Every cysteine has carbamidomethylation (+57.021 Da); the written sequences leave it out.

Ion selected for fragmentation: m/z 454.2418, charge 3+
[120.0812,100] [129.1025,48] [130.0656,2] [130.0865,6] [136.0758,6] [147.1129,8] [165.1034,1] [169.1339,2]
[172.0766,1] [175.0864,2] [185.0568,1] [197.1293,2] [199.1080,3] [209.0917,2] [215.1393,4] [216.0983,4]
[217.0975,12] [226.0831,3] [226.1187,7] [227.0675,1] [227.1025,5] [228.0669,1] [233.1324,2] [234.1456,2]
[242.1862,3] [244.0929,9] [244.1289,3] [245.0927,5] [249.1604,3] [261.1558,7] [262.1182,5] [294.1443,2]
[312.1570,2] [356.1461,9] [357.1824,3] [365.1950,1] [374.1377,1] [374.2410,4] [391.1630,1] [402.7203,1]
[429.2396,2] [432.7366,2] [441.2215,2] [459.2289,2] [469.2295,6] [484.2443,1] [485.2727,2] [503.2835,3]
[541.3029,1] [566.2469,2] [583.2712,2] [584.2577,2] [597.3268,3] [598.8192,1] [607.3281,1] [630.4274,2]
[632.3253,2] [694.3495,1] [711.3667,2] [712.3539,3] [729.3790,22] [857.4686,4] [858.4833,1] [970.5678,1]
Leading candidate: FNEIKPEELNK
Confidence in the match: firm, 99%
Modifications: none
Calculated monoisotopic mass: 1359.7034 Da
Explained intensity: 73%
Backbone bonds with an ion: 9 of 10
Measured neutral mass: 1359.704 Da
Order not shown by the fragments: K5-P6
Peak annotations: immonium F (120.08) | y1-H2O (129.10) | y1-NH3 (130.09) | y1 (147.11) | internal-PE-CO (199.11) | internal-PE-H2O (209.09) | internal-NE-CO (216.10) | internal-NE-H2O (226.08) | internal-PE (227.10) | internal-IK (242.19) | internal-NE (244.09) | y2-NH3 (244.13) | b2-NH3 (245.09) | y2 (261.16) | b2 (262.12) | internal-PEE (356.15) | b6(2+) (365.20) | b3-NH3 (374.14) | y3 (374.24) | b3 (391.16) | y7(2+) (429.24) | internal-PEEL (469.23) | internal-KPEE (484.24) | y4-H2O (485.27) | y4 (503.28) | y9-H2O(2+) (541.30) | internal-PEELN (583.27) | y10-NH3(2+) (598.82) | y10(2+) (607.33) | y5 (632.33) | y6-H2O (711.37) | b6-NH3 (712.35) | y7 (857.47) | y8 (970.57)

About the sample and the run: Conditions of this sample: organism: Clostridium kluyveri-dominated enrichment culture; material: cell pellet; medium: mineral medium. Digestion was done with trypsin. Setup: Q Exactive, HCD.